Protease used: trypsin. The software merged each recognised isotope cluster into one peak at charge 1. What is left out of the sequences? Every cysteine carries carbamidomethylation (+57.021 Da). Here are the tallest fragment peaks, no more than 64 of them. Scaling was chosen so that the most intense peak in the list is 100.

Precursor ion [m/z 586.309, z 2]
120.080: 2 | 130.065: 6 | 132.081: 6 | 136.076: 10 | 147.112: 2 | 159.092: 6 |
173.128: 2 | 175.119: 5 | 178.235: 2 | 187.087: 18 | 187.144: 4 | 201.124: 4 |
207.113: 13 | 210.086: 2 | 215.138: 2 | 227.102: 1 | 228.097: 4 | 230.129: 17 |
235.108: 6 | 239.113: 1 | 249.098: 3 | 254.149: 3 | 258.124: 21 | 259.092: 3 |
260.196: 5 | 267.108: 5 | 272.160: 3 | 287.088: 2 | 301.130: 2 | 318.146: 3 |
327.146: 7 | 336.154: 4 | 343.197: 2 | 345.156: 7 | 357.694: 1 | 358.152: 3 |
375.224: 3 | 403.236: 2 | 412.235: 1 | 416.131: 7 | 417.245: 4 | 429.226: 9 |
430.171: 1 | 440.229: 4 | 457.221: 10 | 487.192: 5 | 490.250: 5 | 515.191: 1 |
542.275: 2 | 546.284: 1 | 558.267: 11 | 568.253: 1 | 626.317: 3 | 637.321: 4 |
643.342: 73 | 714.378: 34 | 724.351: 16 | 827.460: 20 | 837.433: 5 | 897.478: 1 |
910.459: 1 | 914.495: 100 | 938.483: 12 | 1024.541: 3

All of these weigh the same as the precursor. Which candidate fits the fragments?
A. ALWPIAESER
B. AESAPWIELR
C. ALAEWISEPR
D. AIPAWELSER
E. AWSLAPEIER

AWSLAPEIER, choice E.

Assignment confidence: 99%
Assigned peaks: 914.50 is y8+; 643.34 is y5+; 714.38 is y6+; 258.12 is b2+; 827.46 is y7+; 230.13 is a2+; 345.16 is b3+; 327.15 is b3-H2O+; 159.09 is W immonium; 175.12 is y1+; 440.23 is b4-H2O+; 201.12 is int. SL; 417.25 is y3+; 626.32 is y5-NH3+; 272.16 is int. SLA; 254.15 is int. SLA-H2O; 542.28 is y9-NH3++; 173.13 is int. SL-CO; 546.28 is y4+; 227.10 is int. PE; 357.69 is y6++